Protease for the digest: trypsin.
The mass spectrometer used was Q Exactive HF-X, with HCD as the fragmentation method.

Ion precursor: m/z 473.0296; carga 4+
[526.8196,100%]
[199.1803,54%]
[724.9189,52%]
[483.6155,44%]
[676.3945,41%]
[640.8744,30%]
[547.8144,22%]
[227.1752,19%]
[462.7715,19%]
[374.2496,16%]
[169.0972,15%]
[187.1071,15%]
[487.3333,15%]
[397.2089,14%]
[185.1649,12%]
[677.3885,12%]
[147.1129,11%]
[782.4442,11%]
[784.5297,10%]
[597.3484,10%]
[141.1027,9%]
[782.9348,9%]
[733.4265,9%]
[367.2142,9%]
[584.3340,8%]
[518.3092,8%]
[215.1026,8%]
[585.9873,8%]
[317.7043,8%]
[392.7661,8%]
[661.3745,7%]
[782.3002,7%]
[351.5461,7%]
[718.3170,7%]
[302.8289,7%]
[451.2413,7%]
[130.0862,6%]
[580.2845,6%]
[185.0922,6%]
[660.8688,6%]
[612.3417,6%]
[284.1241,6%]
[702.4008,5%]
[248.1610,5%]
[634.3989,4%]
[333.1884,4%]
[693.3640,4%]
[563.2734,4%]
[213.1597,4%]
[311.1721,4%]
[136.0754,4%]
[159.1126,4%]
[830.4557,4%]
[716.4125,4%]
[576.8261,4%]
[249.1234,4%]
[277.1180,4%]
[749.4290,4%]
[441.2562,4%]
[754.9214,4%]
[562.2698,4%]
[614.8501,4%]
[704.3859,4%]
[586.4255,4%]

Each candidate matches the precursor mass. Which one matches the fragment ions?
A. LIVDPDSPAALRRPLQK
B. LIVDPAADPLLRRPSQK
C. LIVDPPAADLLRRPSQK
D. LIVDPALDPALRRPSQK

Choice D (LIVDPALDPALRRPSQK). For the b and y ions, the match counts are 6 for A, 7 for B, 6 for C and 9 for D.

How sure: 99%
Matched peaks:
y1-NH3	130.09
PA-CO internal	141.10
y1	147.11
PA internal	169.10
PS internal	185.09
IV-CO internal	185.16
VD-CO internal	187.11
a2	199.18
IV internal	213.16
VD internal	215.10
b2	227.18
DPA internal	284.12
y9^3+	351.55
DPAL internal	397.21
y13^3+	483.62
y9-NH3^2+	518.31
y9^2+	526.82
y10^2+	584.33
y5-H2O	597.35
y11^2+	640.87
y12^2+	676.39
y13-NH3^2+	716.41
y13^2+	724.92